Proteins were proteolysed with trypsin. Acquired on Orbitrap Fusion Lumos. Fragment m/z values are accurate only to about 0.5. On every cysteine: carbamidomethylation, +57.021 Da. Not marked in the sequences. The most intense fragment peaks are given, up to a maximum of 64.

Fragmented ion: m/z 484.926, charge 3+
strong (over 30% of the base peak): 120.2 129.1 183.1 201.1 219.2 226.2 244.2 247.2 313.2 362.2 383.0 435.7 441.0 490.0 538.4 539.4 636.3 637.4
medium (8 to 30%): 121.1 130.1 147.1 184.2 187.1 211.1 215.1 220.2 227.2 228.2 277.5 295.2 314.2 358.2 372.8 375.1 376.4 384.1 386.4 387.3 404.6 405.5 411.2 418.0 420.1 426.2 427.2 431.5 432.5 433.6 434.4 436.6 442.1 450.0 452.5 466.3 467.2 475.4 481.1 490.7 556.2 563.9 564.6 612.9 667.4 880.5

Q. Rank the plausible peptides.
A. EVFVDVKPKS[+79.9663]PK [99%]

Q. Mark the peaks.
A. 120.2 is imm F; 129.1 is y(1)-H2O+; 147.1 is y(1)+; 201.1 is a(2)+; 211.1 is b(2)-H2O+; 226.2 is y(2)-H2O+; 244.2 is y(2)+; 313.2 is y(3)-H3PO4+; 358.2 is b(3)-H2O+; 383.0 is y(6)++; 411.2 is y(3)+; 432.5 is y(7)++; 441.0 is y(8)-H3PO4++; 452.5 is p-H3PO4+++; 475.4 is b(4)+; 490.0 is y(8)++; 538.4 is y(5)-H3PO4+; 556.2 is b(10)-H3PO4++; 563.9 is y(10)-H3PO4++; 612.9 is y(10)++; 636.3 is y(5)+; 880.5 is y(8)-H3PO4+

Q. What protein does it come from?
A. DNA-directed RNA polymerase III subunit RPC8 (RPC25, P35718), residues 153 to 164.

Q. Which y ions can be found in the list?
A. y1, y2, y3, y5, y6, y7, y8 and y10.